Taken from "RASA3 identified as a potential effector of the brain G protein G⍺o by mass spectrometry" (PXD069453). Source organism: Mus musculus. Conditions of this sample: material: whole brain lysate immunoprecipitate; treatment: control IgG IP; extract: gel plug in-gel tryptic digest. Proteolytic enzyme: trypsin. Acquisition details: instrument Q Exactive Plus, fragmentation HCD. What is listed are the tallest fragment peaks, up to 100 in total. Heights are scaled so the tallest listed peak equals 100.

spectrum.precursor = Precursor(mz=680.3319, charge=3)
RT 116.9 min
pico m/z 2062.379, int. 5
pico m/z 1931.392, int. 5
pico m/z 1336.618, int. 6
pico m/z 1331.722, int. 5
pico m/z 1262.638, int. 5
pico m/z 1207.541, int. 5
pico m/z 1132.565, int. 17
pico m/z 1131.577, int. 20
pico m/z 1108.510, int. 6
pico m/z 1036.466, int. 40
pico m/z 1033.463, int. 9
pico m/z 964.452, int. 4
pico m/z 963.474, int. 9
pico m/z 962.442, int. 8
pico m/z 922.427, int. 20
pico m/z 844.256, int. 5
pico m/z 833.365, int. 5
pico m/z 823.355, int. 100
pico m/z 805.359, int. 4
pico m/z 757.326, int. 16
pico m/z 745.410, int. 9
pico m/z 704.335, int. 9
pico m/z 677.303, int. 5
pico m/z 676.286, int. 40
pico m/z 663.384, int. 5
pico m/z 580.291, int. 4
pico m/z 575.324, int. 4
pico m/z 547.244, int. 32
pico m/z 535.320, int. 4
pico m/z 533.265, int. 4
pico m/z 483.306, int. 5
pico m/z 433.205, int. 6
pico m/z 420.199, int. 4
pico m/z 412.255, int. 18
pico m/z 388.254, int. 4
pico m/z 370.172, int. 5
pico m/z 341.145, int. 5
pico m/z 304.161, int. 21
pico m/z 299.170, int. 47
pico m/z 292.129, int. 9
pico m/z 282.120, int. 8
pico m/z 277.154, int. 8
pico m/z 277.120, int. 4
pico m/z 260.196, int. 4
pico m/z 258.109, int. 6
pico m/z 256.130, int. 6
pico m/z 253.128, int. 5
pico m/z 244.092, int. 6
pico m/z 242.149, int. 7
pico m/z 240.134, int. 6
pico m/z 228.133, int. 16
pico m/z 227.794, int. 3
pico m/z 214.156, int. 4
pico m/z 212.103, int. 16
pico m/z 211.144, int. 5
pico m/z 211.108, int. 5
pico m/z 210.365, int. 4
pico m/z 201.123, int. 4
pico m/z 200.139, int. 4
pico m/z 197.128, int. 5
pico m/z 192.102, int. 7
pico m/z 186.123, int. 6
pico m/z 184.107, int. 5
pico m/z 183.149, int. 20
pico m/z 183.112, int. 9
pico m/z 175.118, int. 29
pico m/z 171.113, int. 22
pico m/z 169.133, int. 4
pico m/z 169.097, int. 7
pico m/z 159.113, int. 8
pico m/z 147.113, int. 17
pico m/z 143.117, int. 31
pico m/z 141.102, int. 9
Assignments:
mz,ion
175.118,y1 +R
304.161,y2 +E
433.205,y3 +E
547.244,y4 +N
676.286,y5 +E
823.355,y6 +F
922.427,y7 +V
1036.466,y8 +N
1336.618,y11 +QTA
171.113,b2 +AV
299.170,b3 +Q
412.255,b4 +L
575.324,b5 +Y
805.359,y6-18
143.117,a2
200.139,int VQ-28
214.156,int QL-28
228.133,int VQ
242.149,int QL
244.092,int EN
277.120,int FE
277.154,int LY
292.129,int YQ
Candidates:
#1 AVQLYQQTANVFENEER (confidence 0.99)
Formula: C88H135N25O31
Precursor error: -0.8 ppm
Backbone bonds with an ion: 13 of 16
From protein: Gamma-soluble NSF attachment protein (Napg, Q9CWZ7)
Residues: 133-149
Taxon: Mus musculus
Residues the ladder does not order: A1-V2, Q7-A9